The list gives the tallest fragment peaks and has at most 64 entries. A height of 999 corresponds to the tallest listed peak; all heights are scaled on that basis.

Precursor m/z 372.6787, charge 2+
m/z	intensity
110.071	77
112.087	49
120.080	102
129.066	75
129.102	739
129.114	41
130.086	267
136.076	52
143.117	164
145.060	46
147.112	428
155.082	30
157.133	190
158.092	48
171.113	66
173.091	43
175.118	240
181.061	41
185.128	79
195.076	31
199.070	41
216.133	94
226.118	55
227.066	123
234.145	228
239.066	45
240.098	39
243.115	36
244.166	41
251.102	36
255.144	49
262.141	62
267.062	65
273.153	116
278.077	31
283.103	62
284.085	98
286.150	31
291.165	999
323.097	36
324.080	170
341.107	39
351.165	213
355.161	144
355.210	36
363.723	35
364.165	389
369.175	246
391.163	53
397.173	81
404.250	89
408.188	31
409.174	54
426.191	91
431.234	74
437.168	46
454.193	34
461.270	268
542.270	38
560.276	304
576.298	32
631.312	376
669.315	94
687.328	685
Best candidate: GQ[Ammonia-loss]DGIGSK 70%; anything else 30%
Observed mass: 743.343 Da
Assignments:
- 147.112: y1
- 234.145: y2
- 291.165: y3
- 404.250: y4
- 461.270: y5
- 576.298: y6
- 687.328: y7
- 284.085: b3
- 341.107: b4
- 454.193: b5
- 129.102: y1-18
- 130.086: y1-17
- 216.133: y2-18
- 273.153: y3-18
- 669.315: y7-18
- 267.062: b3-17
- 323.097: b4-18
- 324.080: b4-17
- 437.168: b5-17
- 364.165: precursor-17(2+)
- 143.117: int GI-28
- 145.060: int GS
- 171.113: int GI
- 199.070: int Q[Ammonia-loss]D-28
- 227.066: int Q[Ammonia-loss]D
- 397.173: int Q[Ammonia-loss]DGI

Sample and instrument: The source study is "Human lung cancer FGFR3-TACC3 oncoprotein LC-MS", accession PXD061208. The sample was obtained from Homo sapiens. Conditions of this sample: strain: A549; material: cell lysate immunoprecipitate; genotype: FGFR3 overexpression; extract: anti-FLAG immunoprecipitation. The peptides come from proteins digested with trypsin. MS2 spectra: HCD, acquired on Orbitrap Exploris 480.